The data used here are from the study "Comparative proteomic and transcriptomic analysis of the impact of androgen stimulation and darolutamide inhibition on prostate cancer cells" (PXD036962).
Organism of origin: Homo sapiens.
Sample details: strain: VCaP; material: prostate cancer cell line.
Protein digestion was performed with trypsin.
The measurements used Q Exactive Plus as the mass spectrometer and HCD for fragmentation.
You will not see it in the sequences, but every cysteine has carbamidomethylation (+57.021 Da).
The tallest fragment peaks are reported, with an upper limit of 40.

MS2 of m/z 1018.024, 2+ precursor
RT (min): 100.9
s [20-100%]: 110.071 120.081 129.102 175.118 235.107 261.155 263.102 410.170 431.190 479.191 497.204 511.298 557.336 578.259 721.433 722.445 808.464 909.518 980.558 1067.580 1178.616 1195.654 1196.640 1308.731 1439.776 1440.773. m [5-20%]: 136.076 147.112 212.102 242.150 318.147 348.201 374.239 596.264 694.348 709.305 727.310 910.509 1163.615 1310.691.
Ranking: {"DFFSVMLQSATSPLHINK": 0.99}
Modified residues: none
Calculated monoisotopic mass: 2034.0244 Da
Matched intensity: 84%
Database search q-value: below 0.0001
Source protein: Kinesin-like protein KIF16B (KIF16B, Q96L93)
Peak labels:
147.112 → y1
261.155 → y2
374.239 → y3
511.298 → y4
721.433 → y6
808.464 → y7
909.518 → y8
980.558 → y9
1067.580 → y10
1195.654 → y11
1308.731 → y12
1439.776 → y13
263.102 → b2
410.170 → b3
497.204 → b4
596.264 → b5
727.310 → b6
129.102 → y1-H2O
1178.616 → y11-NH3
479.191 → b4-H2O
578.259 → b5-H2O
709.305 → b6-H2O
235.107 → a2
242.150 → int LQ
318.147 → int SVM
348.201 → int PLH
110.071 → imm(H)
120.081 → imm(F)
1440.773 → y13 isotope